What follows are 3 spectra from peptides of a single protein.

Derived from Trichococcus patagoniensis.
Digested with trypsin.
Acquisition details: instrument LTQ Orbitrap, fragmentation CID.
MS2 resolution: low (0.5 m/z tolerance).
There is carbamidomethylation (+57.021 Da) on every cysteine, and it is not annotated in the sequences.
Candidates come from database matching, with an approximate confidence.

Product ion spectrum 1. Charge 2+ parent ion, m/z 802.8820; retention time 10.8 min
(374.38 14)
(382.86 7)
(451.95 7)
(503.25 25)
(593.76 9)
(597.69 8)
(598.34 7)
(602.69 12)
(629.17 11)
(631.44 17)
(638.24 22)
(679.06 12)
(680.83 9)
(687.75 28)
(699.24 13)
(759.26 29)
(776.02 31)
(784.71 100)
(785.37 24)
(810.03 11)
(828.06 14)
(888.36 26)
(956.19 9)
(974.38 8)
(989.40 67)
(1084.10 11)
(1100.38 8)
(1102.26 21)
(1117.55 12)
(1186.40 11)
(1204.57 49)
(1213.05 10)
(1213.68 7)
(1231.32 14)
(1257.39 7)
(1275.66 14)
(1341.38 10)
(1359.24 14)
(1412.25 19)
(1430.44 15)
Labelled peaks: 374.38 (y3); 503.25 (y4); 631.44 (y5); 759.26 (y6); 888.36 (y7); 989.40 (y8); 1117.55 (y9); 1204.57 (y10); 602.69 (y10++); 1275.66 (y11); 638.24 (y11++); 687.75 (y12++); 974.38 (b9); 1102.26 (b10); 1231.32 (b11); 1430.44 (b13); 1100.38 (y9-NH3); 1186.40 (y10-H2O); 593.76 (y10-H2O++); 1257.39 (y11-H2O); 598.34 (b6-H2O); 699.24 (b7-H2O); 1213.68 (b11-H2O)
Possible sequences:
1) ETVASQTEQQEQAR [99%]

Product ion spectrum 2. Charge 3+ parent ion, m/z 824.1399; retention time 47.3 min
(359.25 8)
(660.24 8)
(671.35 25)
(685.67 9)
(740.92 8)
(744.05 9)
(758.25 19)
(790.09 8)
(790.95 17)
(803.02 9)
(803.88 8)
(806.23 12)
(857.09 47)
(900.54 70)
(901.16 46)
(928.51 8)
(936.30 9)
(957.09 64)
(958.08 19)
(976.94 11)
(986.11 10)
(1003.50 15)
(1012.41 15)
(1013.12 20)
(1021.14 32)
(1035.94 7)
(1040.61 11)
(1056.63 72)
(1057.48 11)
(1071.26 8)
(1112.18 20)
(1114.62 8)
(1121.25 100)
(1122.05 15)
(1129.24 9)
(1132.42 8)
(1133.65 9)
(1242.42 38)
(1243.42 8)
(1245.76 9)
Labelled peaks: 1003.50 (y8); 1132.42 (y9); 1245.76 (y10); 744.05 (y12++); 857.09 (y14++); 900.54 (y15++); 957.09 (y16++); 1021.14 (y17++); 1056.63 (y18++); 1121.25 (y19++); 359.25 (b3); 671.35 (b6); 758.25 (b7); 936.30 (b16++); 986.11 (b17++); 1035.94 (b18++); 1114.62 (y9-H2O); 976.94 (b17-H2O++); 1112.18 (y19-H2O++ or b10)
Possible sequences:
1) TKEAQLSPEQILEFEKVVILR [99%]

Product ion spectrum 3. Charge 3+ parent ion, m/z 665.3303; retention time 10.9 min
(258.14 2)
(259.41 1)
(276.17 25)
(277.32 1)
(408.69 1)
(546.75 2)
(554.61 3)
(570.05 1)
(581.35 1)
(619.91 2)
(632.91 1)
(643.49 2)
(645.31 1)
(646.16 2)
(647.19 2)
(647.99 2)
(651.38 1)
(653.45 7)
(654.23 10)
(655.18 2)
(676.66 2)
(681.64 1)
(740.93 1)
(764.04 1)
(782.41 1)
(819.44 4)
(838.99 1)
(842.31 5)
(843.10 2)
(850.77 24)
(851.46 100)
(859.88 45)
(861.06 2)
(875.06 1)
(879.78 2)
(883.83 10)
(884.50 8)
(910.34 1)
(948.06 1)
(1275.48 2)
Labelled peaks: 276.17 (y2); 554.61 (y4); 676.66 (y11++); 819.44 (y14++); 883.83 (y15++); 643.49 (b6); 859.88 (b15++)
Possible sequences:
1) QVESAQKRVEGNNYDTR [99%]

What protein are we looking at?
Protein translocase subunit SecA (secA, A0A2T5IMH3).

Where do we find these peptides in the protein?
QVESAQKRVEGNNYDTR (580-596), TKEAQLSPEQILEFEKVVILR (700-720), ETVASQTEQQEQAR (802-815).

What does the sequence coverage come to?
They cover 6% of the protein, 52 of its 849 residues.